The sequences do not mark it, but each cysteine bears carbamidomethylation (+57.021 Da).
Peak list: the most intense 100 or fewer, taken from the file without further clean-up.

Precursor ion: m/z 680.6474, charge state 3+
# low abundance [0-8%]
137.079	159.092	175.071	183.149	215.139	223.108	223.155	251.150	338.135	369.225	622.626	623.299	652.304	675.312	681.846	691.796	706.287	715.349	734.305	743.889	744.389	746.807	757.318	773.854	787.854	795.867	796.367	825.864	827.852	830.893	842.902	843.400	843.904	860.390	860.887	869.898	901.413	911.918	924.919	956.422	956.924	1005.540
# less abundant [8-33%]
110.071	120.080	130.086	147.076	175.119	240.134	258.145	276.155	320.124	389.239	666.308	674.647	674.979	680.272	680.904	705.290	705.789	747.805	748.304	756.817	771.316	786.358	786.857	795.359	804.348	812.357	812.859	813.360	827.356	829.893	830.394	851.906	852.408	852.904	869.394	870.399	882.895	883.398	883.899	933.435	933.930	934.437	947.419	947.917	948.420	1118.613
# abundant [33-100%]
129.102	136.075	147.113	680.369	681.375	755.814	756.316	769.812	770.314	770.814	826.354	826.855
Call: SSYLCFLPTTSNELLEK with a calcium ion in place of two protons (+37.947 Da); the site is not settled (90%)
Measured neutral mass: 2038.920 Da
Fragment annotation: 120.080 immonium F; 129.102 y1-18; 130.086 y1-17; 136.075 immonium Y; 137.079 immonium Y iso1; 147.076 a2; 147.113 y1; 175.071 b2; 258.145 y2-18; 276.155 y2; 320.124 b3-18; 338.135 b3; 389.239 y3; 622.626 y15^3; 674.647 parent-18^3; 674.979 parent-18^3 iso1; 675.312 parent-18^3 iso2; 715.349 y12^2; 786.358 y13-18^2; 786.857 y13-17^2; 795.359 y13^2; 795.867 y13^2 iso1; 796.367 y13^2 iso2; 842.902 y14-18^2; 843.400 y14-18^2 iso1; 843.904 y14-18^2 iso2; 851.906 y14^2; 852.408 y14^2 iso1; 852.904 y14^2 iso2; 924.919 y15-17^2; 933.435 y15^2; 933.930 y15^2 iso1; 934.437 y15^2 iso2

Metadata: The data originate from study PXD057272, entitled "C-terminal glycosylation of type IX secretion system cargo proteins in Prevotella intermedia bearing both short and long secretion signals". Sample from Prevotella intermedia ATCC 25611 = DSM 20706. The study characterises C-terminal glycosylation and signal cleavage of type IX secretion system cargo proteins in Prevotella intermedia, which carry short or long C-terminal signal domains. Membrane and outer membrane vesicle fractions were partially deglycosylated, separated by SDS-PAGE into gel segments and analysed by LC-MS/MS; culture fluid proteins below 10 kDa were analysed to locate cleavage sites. Conditions of this sample: strain: ATCC 25611; medium: brain-heart infusion and tryptic soy broth with hemin, vitamin K and cysteine; time: 24 h growth. The protease here was trypsin. Instrument = Orbitrap Fusion Lumos.